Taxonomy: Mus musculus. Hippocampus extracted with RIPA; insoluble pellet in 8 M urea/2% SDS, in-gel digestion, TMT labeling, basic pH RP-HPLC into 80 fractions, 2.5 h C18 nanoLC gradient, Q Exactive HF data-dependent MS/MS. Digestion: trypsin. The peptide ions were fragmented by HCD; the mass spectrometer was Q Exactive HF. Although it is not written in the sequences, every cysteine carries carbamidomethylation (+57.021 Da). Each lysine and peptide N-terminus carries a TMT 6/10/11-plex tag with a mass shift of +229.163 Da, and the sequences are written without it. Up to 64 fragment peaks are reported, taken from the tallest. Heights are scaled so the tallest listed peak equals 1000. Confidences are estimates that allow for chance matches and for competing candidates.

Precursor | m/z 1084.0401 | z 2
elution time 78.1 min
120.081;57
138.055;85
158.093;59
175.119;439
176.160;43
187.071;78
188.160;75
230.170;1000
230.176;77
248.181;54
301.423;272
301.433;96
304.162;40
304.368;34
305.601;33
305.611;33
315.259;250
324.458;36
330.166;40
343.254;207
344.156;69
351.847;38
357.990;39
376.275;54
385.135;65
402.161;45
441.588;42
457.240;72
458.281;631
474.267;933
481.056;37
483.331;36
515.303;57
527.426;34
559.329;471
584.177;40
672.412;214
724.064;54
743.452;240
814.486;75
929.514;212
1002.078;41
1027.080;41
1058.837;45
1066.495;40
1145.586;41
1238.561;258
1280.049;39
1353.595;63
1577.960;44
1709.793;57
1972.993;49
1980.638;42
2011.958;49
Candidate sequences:
#1 IDTIAADESFTQGDLGER, 99%
Elemental formula: C89[13C]4H148N23[15N]O35; Calculated monoisotopic mass: 2166.0643 Da; Precursor error: +0.6 ppm; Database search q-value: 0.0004; Order taken from the database: E8-S9, F10-D14, L15-G16
Interpreted peaks: 120.081 (immonium F), 158.093 (y1-NH3+), 175.119 (y1+), 187.071 (int AD), 230.170 (intact tag), 304.162 (y2+), 315.259 (a1+), 330.166 (int DTI), 343.254 (b1+), 344.156 (y3-NH3+), 402.161 (int TQGD), 457.240 (y4-NH3+), 458.281 (b2+), 474.267 (y4+), 559.329 (b3+), 672.412 (b4+), 743.452 (b5+), 814.486 (b6+), 929.514 (b7+), 1145.586 (b9+), 1238.561 (y11+), 1353.595 (y12+), 1709.793 (y16+)